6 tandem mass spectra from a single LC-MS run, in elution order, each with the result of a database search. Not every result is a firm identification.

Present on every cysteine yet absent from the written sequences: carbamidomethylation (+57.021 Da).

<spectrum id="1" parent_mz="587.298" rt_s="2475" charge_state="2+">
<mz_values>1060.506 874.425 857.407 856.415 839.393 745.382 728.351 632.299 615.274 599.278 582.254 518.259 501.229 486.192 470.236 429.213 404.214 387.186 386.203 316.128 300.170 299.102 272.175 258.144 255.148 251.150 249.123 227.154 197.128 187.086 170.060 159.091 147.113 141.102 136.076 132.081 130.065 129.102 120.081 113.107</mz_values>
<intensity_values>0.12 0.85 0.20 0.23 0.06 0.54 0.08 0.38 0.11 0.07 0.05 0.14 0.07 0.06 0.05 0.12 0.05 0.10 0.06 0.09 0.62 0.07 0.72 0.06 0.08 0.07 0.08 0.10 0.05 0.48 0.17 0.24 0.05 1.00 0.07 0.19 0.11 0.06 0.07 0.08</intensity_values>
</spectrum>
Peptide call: LWQ[Deamidated]INNQEK
Estimated confidence: 99%
Labelled peaks:
147.113 → y1 +K
404.214 → y3 +QE
518.259 → y4 +N
632.299 → y5 +N
745.382 → y6 +I
874.425 → y7 +Q[Deamidated]
1060.506 → y8 +W
300.170 → b2 +LW
429.213 → b3 +Q[Deamidated]
129.102 → y1-H2O
258.144 → y2-H2O
386.203 → y3-H2O
387.186 → y3-NH3
501.229 → y4-NH3
615.274 → y5-NH3
728.351 → y6-NH3
856.415 → y7-H2O
857.407 → y7-NH3
272.175 → a2
316.128 → internal WQ[Deamidated]
470.236 → internal INNQ
486.192 → internal NNQE
159.091 → imm. W

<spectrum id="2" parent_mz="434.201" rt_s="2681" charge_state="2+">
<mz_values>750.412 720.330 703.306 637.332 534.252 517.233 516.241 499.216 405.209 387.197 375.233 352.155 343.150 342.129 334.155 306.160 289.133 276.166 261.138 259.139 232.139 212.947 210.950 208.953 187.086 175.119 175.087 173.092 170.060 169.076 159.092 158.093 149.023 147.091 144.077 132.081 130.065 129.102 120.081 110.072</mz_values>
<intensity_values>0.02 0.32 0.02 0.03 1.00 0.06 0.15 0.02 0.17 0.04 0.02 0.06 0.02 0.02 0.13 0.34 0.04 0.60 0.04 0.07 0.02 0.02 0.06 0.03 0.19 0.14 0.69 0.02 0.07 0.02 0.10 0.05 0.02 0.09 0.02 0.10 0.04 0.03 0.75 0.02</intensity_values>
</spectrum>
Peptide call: FWEETR
Estimated confidence: 99%
Labelled peaks:
175.119 → y1 +R
276.166 → y2 +T
405.209 → y3 +E
534.252 → y4 +E
720.330 → y5 +W
334.155 → b2 +FW
158.093 → y1-NH3
259.139 → y2-NH3
387.197 → y3-H2O
516.241 → y4-H2O
703.306 → y5-NH3
352.155 → y5-NH3^2
306.160 → a2
120.081 → imm. F
159.092 → imm. W

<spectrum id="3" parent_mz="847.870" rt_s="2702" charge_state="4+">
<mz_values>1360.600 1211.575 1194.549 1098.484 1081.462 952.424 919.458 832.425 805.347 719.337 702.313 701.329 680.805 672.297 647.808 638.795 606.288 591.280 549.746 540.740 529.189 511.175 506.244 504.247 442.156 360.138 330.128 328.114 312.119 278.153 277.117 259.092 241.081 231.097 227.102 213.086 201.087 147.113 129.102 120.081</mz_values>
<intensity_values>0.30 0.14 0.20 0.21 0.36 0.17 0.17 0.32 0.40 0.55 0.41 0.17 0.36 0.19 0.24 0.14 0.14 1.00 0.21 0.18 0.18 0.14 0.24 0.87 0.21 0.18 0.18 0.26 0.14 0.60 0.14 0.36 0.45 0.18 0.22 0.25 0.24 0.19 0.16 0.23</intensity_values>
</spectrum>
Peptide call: QGIHSPSDFELTEEEAEEPDDNSLQSPEMK
Estimated confidence: 90%
Labelled peaks:
147.113 → y1 +K
278.153 → y2 +M
504.247 → y4 +PE
591.280 → y5 +S
719.337 → y6 +Q
832.425 → y7 +L
919.458 → y8 +S
1360.600 → y12
680.805 → y12^2
1098.484 → b10
549.746 → b10^2
1211.575 → b11 +L
606.288 → b11^2
129.102 → y1-H2O
701.329 → y6-H2O
702.313 → y6-NH3
672.297 → y12-NH3^2
805.347 → b8-NH3
952.424 → b9-NH3
1081.462 → b10-NH3
540.740 → b10-H2O^2
1194.549 → b11-NH3
647.808 → b12-H2O^2
201.087 → internal EA
213.086 → internal PD
227.102 → internal EP
231.097 → internal TE
241.081 → internal EE-H2O
259.092 → internal EE
277.117 → internal FE
312.119 → internal EEA-H2O
328.114 → internal PDD
330.128 → internal EEA
360.138 → internal TEE
442.156 → internal PDDN
529.189 → internal PDDNS
120.081 → imm. F

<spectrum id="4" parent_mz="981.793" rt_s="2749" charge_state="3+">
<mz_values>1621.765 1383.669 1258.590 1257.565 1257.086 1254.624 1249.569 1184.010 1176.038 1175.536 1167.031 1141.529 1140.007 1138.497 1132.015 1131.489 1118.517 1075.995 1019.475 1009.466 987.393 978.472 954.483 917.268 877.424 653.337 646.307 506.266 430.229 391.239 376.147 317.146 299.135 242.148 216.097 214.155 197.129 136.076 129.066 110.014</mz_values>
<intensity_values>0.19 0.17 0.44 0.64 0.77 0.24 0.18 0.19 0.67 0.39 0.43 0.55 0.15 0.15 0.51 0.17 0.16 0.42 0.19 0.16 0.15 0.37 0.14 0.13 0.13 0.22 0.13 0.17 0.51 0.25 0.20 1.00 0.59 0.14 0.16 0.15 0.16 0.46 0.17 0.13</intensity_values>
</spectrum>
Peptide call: TSQIYAQDENATHTQLYTSHFDLMK at M+1
Estimated confidence: 90%
Labelled peaks:
391.239 → y3 +LMK
506.266 → y4 +D
653.337 → y5 +F
877.424 → y7 +SH
978.472 → y8 +T
1141.529 → y9 +Y
1254.624 → y10 +L
1075.995 → y18^2
1140.007 → y19^2 +Q
1175.536 → y20^2 +A
1257.086 → y21^2 +Y
317.146 → b3 +TSQ
430.229 → b4 +I
1009.466 → y17-H2O^2
1131.489 → y19-NH3^2
1167.031 → y20-NH3^2
299.135 → b3-H2O
646.307 → b6-H2O
214.155 → internal QI-CO
216.097 → internal SQ
242.148 → internal QI
136.076 → imm. Y
1176.038 → y20^2 M+1

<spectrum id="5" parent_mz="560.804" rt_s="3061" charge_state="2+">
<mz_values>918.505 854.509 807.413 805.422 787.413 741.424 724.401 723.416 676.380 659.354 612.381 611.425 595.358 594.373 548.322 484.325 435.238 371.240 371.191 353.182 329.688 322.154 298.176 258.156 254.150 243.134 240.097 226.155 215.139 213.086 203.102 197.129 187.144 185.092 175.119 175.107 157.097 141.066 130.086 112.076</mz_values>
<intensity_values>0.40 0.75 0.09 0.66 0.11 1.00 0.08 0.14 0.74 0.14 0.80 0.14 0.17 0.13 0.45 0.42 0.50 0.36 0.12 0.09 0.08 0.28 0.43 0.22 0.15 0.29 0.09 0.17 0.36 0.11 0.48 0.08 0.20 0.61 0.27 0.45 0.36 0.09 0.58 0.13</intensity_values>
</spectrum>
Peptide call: TTLEQLLM[Oxidation]R
Estimated confidence: 99%
Labelled peaks:
175.119 → y1 +R
322.154 → y2 +M[Oxidation]
435.238 → y3 +L
548.322 → y4 +L
676.380 → y5 +Q
805.422 → y6 +E
918.505 → y7 +L
203.102 → b2 +TT
258.156 → y2-CH4SO
371.240 → y3-CH4SO
484.325 → y4-CH4SO
612.381 → y5-CH4SO
659.354 → y5-NH3
741.424 → y6-CH4SO
787.413 → y6-H2O
854.509 → y7-CH4SO
185.092 → b2-H2O
298.176 → b3-H2O
175.107 → a2
187.144 → internal TL-CO
197.129 → internal TL-H2O
215.139 → internal TL
243.134 → internal LE
353.182 → internal LEQ-H2O
371.191 → internal LEQ

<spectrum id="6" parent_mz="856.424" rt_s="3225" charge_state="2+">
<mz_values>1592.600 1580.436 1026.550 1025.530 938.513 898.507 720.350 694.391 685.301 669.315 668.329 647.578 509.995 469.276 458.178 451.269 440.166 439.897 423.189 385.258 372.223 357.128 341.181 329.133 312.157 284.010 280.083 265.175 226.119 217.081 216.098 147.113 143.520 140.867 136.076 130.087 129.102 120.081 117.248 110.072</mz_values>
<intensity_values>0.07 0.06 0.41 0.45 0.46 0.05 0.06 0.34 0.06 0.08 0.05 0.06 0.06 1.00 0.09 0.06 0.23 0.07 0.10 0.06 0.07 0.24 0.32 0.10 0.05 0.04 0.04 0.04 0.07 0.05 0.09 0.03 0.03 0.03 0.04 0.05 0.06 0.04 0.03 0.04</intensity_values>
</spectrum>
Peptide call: EDLTN[Deamidated]ISPFPQPPQK
Estimated confidence: 65%
Other contenders: EDLTNISPFPQPPQK at M+1 - 25%
Labelled peaks (best match):
147.113 → y1 +K
372.223 → y3 +PQ
469.276 → y4 +P
694.391 → y6 +PQ
938.513 → y8 +PF
1025.530 → y9 +S
129.102 → y1-H2O
130.087 → y1-NH3
451.269 → y4-H2O
669.315 → b6-H2O
217.081 → a2
226.119 → internal PQ
120.081 → imm. F

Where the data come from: Taxon: Homo sapiens. Digestion: trypsin. For these spectra the fragmentation method was HCD.